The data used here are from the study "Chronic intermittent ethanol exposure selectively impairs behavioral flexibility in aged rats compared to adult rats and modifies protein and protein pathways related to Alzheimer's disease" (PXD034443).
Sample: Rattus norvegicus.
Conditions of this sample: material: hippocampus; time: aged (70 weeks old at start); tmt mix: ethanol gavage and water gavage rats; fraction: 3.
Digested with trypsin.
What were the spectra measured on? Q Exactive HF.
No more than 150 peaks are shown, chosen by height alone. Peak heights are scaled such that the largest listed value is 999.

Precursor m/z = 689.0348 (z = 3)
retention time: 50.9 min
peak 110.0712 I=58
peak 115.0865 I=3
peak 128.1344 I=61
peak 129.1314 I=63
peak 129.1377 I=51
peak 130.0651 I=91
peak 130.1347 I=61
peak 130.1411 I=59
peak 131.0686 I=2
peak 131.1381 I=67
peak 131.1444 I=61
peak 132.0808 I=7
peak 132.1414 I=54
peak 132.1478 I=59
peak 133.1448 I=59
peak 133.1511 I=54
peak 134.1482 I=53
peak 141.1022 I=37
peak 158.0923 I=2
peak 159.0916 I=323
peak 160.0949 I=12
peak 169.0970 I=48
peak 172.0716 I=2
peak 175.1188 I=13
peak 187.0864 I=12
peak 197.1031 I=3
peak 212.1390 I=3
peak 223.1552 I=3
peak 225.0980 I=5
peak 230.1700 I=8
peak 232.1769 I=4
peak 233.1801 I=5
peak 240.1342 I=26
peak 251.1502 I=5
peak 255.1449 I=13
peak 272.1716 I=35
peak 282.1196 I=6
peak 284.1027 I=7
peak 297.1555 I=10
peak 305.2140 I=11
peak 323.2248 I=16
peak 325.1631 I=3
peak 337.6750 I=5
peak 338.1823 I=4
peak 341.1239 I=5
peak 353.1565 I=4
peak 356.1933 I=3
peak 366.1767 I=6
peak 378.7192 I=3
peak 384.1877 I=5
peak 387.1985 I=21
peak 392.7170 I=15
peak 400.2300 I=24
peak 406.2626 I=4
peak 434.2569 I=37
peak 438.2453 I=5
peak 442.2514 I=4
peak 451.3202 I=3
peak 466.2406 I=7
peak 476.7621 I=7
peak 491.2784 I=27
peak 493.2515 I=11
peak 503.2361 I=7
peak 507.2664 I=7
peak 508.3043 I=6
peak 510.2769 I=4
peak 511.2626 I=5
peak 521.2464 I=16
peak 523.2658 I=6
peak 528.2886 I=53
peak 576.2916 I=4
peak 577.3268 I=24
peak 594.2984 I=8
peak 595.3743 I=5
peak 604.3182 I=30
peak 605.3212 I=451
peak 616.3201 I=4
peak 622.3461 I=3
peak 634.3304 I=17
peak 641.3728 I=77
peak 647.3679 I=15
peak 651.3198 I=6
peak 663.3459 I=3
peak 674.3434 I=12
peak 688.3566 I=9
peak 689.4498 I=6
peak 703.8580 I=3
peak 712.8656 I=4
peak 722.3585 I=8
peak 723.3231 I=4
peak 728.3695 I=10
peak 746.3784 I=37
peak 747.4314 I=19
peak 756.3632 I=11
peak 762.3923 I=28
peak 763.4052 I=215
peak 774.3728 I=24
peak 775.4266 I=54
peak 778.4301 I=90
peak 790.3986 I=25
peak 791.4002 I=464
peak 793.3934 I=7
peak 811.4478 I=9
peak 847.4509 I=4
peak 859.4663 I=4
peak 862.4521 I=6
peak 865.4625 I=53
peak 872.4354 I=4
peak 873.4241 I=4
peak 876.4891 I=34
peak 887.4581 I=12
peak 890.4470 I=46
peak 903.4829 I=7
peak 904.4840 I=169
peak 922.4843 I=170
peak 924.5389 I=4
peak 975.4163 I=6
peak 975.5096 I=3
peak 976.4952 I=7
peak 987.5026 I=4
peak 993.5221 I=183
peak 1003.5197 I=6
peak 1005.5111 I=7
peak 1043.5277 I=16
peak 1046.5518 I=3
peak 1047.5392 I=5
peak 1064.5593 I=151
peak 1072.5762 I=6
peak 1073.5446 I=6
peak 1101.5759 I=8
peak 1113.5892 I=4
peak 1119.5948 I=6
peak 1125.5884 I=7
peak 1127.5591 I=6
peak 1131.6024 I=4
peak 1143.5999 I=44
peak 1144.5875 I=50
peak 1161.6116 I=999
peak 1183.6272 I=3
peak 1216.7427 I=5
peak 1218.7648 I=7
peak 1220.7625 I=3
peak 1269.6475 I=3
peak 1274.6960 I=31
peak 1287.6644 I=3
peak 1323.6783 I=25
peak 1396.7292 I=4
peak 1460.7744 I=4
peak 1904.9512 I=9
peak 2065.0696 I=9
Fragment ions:
* 175.1188 = y1+
* 272.1716 = y2+
* 400.2300 = y3+
* 528.2886 = y4+
* 641.3728 = y5+
* 778.4301 = y6+
* 865.4625 = y7+
* 922.4843 = y8+
* 993.5221 = y9+
* 1064.5593 = y10+
* 1161.6116 = y11+
* 1274.6960 = y12+
* 1460.7744 = y13+
* 434.2569 = b1+
* 491.2784 = b2+
* 605.3212 = b3+
* 791.4002 = b4+
* 904.4840 = b5+
* 1072.5762 = b7+
* 1287.6644 = b10+
* 712.8656 = b11++
* 158.0923 = y1-NH3+
* 255.1449 = y2-NH3+
* 510.2769 = y4-H2O+
* 511.2626 = y4-NH3+
* 847.4509 = y7-H2O+
* 975.5096 = y9-H2O+
* 976.4952 = y9-NH3+
* 1046.5518 = y10-H2O+
* 1047.5392 = y10-NH3+
* 1144.5875 = y11-NH3+
* 774.3728 = b4-NH3+
* 887.4581 = b5-NH3+
* 1269.6475 = b10-H2O+
* 703.8580 = b11-H2O++
* 406.2626 = a1+
* 577.3268 = a3+
* 763.4052 = a4+
* 876.4891 = a5+
* 141.1022 = int. PA-CO
* 169.0970 = int. PA
* 172.0716 = int. GN
* 197.1031 = int. SH-CO
* 223.1552 = int. HL-CO
* 225.0980 = int. SH
* 240.1342 = int. PAA
* 251.1502 = int. HL
* 282.1196 = int. GSH
* 297.1555 = int. PAAG
* 338.1823 = int. SHL
* 353.1565 = int. AGSH
* 384.1877 = int. PAAGS
* 466.2406 = int. SHLQ
* 507.2664 = int. HLQQ
* 521.2464 = int. PAAGSH
* 110.0712 = Imm-H
* 159.0916 = Imm-W
* 305.2140 = intact tag
* 128.1344 = reporter
* 129.1314 = reporter
* 129.1377 = reporter
* 130.1347 = reporter
* 130.1411 = reporter
* 131.1381 = reporter
* 131.1444 = reporter
* 132.1414 = reporter
* 132.1478 = reporter
* 133.1448 = reporter
* 133.1511 = reporter
* 134.1482 = reporter
* 160.0949 = Imm-W iso1
Possible identities:
1. (+304.21)-EGNWLPAAGSHLQQPR (99%)
PTMs: a TMTpro tag on the N-terminus
Chemical formula: C85[13C]7H142N26[15N]2O26
Calculated monoisotopic mass: 2064.0826 Da
Error: +0.0 ppm
Intensity explained: 85%
Cleavages seen: 15 of 15
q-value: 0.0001
Organism: Rattus norvegicus
Neutral mass: 2064.083 Da
Residues the ladder does not order: none